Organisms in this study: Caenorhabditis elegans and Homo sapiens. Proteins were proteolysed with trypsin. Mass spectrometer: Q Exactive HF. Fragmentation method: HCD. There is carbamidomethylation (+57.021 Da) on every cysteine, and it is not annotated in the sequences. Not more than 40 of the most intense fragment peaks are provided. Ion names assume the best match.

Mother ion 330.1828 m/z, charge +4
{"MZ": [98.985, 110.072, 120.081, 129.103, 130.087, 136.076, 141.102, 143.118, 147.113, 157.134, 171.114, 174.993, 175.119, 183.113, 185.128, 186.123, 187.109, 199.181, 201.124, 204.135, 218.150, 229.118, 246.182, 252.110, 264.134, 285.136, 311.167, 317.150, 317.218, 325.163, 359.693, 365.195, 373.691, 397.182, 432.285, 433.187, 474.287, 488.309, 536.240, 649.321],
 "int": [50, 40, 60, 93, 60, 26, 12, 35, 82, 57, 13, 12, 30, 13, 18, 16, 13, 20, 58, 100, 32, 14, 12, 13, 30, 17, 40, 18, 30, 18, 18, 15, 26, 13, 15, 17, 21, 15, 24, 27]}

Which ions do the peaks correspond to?
147.113 -> y1 | 204.135 -> y2 | 317.218 -> y3 | 285.136 -> b2 | 536.240 -> b4 | 649.321 -> b5 | 325.163 -> b5++ | 373.691 -> b6++ | 129.103 -> y1-H2O | 130.087 -> y1-NH3 | 186.123 -> y2-H2O | 187.109 -> y2-NH3 | 143.118 -> int(LG-CO) | 157.134 -> int(AL-CO) | 171.114 -> int(LG) | 185.128 -> int(AL) | 252.110 -> int(HN) | 365.195 -> int(HNI) | 110.072 -> H immonium | 120.081 -> F immonium

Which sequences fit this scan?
{"FHHNIPPSALGK": "99%"}

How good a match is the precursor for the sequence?
Compared with the calculated m/z (330.1820), the error amounts to +2.4 ppm.

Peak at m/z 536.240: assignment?
The ion at m/z 536.240 is b4, corresponding to the first 4 residues (FHHN), charge 1+.

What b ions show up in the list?
b2, b4, b5 and b6.